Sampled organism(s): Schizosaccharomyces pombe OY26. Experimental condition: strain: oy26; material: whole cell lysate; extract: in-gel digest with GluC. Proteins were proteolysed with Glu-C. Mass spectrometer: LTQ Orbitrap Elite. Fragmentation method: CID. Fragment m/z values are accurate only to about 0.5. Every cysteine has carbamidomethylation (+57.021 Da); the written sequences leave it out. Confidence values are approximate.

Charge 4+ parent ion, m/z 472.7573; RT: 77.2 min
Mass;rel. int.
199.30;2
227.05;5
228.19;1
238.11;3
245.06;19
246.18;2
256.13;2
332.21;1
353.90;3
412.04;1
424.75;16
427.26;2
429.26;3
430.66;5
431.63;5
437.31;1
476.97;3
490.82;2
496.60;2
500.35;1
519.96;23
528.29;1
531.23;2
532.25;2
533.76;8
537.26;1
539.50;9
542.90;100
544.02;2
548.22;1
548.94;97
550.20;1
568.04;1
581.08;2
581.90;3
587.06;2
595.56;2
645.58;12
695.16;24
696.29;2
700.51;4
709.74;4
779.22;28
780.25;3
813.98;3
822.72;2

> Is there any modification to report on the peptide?
Modifications to report: none.

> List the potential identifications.
- LLHRADFVSLHVPASPE (prob. 0.99)

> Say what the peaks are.
y2 245.06; b8++ 476.97; b11++ 645.58; b12++ 695.16; b14++ 779.22; b15+++ 548.94; b11-H2O+++ or y8++ 424.75; b15-H2O+++ or b15-NH3+++ 542.90

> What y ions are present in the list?
y2.

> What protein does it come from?
Putative D-3-phosphoglycerate dehydrogenase (SPCC364.07, P87228), residues 244 to 260.

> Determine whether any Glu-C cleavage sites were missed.
Count: 0.